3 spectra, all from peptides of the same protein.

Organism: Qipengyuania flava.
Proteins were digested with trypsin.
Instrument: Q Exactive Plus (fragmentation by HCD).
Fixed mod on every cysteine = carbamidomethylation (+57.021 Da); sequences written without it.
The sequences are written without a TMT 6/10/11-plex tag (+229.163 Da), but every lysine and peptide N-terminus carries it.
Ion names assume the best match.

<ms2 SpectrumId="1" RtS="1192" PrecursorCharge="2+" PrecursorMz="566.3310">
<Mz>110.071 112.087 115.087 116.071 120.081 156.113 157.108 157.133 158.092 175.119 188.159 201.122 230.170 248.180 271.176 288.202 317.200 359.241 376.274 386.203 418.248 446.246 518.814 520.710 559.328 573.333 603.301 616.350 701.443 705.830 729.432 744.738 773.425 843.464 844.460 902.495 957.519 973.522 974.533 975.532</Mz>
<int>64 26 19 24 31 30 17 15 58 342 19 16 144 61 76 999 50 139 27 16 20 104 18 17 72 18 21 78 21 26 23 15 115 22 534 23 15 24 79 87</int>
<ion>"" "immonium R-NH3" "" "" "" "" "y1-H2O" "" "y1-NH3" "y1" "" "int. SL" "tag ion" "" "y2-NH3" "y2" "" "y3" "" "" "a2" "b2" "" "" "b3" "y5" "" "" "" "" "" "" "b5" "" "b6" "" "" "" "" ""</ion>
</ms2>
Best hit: ESLVDAIR
Match probability: 95%
Next best: n/a

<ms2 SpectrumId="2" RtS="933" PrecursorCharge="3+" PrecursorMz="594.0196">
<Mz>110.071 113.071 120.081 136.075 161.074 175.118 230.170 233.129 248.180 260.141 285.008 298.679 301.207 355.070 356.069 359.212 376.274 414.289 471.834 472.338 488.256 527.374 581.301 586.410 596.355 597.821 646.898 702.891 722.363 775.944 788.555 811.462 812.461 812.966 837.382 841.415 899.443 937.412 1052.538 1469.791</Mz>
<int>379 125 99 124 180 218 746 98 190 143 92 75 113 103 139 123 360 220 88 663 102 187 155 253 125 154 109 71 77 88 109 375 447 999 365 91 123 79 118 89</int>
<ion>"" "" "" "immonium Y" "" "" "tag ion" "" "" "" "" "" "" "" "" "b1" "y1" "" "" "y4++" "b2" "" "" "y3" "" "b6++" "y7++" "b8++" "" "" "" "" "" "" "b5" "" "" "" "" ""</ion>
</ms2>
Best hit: EEYADKPLK
Match probability: 99%
Next best: n/a

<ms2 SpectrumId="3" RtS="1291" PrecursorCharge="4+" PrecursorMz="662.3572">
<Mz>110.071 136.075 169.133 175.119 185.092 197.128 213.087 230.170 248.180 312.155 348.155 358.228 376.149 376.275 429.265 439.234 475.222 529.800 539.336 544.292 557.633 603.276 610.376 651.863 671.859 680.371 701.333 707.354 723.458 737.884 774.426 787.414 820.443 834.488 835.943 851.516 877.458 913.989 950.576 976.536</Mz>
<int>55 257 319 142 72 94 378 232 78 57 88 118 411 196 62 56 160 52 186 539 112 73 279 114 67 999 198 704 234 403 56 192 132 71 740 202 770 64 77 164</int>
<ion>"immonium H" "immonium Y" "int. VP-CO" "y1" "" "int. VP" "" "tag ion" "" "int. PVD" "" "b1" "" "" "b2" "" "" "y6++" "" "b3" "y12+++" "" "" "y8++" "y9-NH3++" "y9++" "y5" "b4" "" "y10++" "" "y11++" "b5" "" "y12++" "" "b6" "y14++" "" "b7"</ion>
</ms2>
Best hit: QADYIGVPVDGPFKPEHYR
Match probability: 99%
Next best: n/a

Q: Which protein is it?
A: Adenosylhomocysteinase (ahcY, A0A3T1CI83).

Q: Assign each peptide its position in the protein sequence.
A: EEYADKPLK (37-45), ESLVDAIR (235-242), QADYIGVPVDGPFKPEHYR (449-467).

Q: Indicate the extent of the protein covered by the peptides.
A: Coverage = 36/468 residues = 8%.